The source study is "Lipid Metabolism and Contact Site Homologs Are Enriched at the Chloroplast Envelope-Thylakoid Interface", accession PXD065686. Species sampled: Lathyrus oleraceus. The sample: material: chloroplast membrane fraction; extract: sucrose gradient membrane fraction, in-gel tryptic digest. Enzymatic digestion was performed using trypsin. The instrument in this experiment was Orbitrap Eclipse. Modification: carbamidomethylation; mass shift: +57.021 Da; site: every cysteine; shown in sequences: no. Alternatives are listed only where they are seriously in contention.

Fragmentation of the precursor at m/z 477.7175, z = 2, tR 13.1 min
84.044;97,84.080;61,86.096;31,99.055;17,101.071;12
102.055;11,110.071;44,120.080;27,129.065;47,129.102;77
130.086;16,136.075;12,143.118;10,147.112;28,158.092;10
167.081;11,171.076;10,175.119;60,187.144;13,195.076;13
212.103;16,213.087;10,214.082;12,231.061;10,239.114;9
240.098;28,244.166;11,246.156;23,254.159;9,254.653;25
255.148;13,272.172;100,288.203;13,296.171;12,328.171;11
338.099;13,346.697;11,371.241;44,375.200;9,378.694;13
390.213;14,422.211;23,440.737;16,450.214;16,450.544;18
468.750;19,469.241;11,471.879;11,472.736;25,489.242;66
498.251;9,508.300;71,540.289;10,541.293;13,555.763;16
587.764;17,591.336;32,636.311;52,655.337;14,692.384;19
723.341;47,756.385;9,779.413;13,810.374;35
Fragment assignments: 175.12 is y1 +R | 246.16 is y2 +A | 375.20 is y3 +E | 489.24 is y4 +N | 636.31 is y5 +F | 723.34 is y6 +S | 810.37 is y7 +S | 158.09 is y1-NH3 | 214.08 is b3-H2O | 84.04 is imm(E-H2O) | 102.06 is imm(E) | 120.08 is imm(F)
Candidate: GSSSFNEAR
Chance of being right: 0.99
Modified residues: none
Precursor neutral mass: 953.420 Da
Stretches of unproven order: G1-S2
Likely also present: QQDDTSTM[Oxidation]HVPR/3 at m/z 477.55, with 272.17 is y2 | 371.24 is y3 | 508.30 is y4 | 655.34 is y5 | 756.39 is y6